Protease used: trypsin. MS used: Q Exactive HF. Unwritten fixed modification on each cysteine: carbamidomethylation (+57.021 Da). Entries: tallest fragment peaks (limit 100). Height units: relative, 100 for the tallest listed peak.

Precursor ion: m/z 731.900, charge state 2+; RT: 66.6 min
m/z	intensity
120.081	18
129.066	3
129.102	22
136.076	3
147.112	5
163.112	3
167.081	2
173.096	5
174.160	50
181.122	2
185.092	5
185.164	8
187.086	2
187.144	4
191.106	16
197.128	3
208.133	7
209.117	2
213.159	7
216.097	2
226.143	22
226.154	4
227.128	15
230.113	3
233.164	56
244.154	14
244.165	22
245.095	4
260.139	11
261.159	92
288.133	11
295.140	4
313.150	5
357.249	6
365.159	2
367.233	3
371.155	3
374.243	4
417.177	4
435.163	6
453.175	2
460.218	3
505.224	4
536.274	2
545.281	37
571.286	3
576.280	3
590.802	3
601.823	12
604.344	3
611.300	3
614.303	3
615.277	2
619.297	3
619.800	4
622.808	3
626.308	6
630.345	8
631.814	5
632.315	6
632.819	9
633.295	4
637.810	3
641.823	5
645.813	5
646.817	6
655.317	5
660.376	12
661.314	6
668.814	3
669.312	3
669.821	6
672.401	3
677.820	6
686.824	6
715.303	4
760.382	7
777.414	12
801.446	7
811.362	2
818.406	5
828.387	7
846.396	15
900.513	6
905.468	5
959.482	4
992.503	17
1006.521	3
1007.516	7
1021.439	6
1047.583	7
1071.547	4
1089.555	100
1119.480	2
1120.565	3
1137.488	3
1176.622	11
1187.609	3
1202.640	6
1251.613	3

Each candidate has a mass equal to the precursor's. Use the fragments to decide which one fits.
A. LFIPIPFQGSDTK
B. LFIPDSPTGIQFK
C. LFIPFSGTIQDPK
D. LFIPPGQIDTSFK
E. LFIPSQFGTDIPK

The answer is LFIPSQFGTDIPK, option E. Matched b and y fragment ions: 8 for A, 8 for B, 9 for C, 8 for D and 13 for E.

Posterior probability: 99%
Ions assigned: F immonium 120.081; y1-H2O 129.102; y1 147.112; internal-PS-H2O 167.081; internal-PS 185.092; internal-SQ 216.097; y2-H2O 226.154; a2 233.164; y2 244.165; b2 261.159; internal-PSQ-H2O 295.140; internal-PSQ 313.150; y3 357.249; b3 374.243; internal-PSQF 460.218; y10-H2O^2 536.274; y10^2 545.281; y11^2 601.823; y6 630.345; y7-NH3 760.382; y7 777.414; y8 905.468; y9 992.503; y10-H2O 1071.547; y10 1089.555; y11 1202.640
Probably mixed in: TWEFVELQNVAK (2+), giving b2 288.133; b3 417.177; y6 672.401; y7 801.446; y8 900.513; y9 1047.583; y10 1176.622